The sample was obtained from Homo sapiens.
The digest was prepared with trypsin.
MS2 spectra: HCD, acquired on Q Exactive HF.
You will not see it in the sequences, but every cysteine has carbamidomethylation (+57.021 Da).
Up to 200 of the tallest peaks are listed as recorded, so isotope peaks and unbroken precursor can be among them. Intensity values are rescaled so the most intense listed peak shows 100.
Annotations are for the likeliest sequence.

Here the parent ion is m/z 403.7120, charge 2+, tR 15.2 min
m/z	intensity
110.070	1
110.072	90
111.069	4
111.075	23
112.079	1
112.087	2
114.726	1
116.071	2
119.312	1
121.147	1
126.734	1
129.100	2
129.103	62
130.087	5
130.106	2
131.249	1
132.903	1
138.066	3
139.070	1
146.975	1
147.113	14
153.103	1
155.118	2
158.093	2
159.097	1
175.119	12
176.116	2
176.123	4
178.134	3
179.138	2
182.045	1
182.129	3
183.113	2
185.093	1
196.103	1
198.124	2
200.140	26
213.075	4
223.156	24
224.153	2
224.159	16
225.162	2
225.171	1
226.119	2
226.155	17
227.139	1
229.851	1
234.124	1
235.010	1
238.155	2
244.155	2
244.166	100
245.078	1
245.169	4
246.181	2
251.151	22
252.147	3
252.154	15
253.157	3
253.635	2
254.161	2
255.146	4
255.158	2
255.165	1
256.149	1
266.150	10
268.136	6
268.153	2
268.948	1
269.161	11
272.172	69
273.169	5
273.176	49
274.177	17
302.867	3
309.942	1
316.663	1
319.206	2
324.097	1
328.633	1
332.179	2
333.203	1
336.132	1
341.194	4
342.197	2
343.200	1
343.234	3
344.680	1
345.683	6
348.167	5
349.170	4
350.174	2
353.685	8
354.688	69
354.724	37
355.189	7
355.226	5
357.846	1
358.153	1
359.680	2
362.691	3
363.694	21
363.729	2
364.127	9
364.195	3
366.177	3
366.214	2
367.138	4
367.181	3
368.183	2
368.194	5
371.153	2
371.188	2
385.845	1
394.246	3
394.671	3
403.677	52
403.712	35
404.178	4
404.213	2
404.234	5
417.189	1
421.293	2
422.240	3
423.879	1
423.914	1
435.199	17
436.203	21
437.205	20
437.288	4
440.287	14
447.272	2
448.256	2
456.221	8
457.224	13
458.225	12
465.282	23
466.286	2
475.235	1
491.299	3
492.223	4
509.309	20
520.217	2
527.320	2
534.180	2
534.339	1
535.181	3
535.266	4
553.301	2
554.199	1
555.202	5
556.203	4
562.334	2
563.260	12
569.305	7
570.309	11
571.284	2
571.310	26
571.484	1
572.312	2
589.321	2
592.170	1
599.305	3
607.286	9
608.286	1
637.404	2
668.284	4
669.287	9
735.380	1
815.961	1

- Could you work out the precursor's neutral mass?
  First m/z − 1.00728, then × 2: 805.409 Da.

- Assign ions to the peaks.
  - y1, 147.11
- y2, 244.17
- y3, 343.23
- y4, 440.29
- y5, 607.29
- y6, 735.38
- y6^2, 368.19
- b2, 200.14
- b3, 367.14
- b5, 563.26
- y1-H2O, 129.10
- y1-NH3, 130.09
- y2-H2O, 226.16
- y2-NH3, 227.14
- y5-H3PO4, 509.31
- y5-H3PO4^2, 255.16
- y6-H3PO4, 637.40
- y6-H3PO4^2, 319.21
- y6-NH3^2, 359.68
- b2-H2O, 182.13
- b2-NH3, 183.11
- b3-H3PO4, 269.16
- b4-H3PO4, 366.21
- b5-H3PO4, 465.28
- b6-H3PO4, 562.33
- a5, 535.27
- precursor-H3PO4^2, 354.72
- precursor^2, 403.71
- S[Phospho]PV internal, 364.13
- KS[Phospho]PV internal, 492.22
- y1-H2O isotope, 130.11
- y2 isotope, 245.17
- precursor-H3PO4^2 isotope, 355.23
- precursor^2 isotope, 404.21
- b5-H3PO4 isotope, 466.29
- y5 isotope, 608.29

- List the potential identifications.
  AKS[Phospho]PVPK (0.99)

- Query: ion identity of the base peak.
  At m/z 244.166 the ion is y2, which denotes the last 2 residues (PK), charge 1+.

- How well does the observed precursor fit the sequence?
  The theoretical value, m/z 403.7122, yields a relative error of -0.6 ppm.

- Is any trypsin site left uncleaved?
  Total missed: 1 (after K2).

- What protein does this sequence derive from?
  Neurofilament medium polypeptide (NEFM, P07197), residues 613 to 619.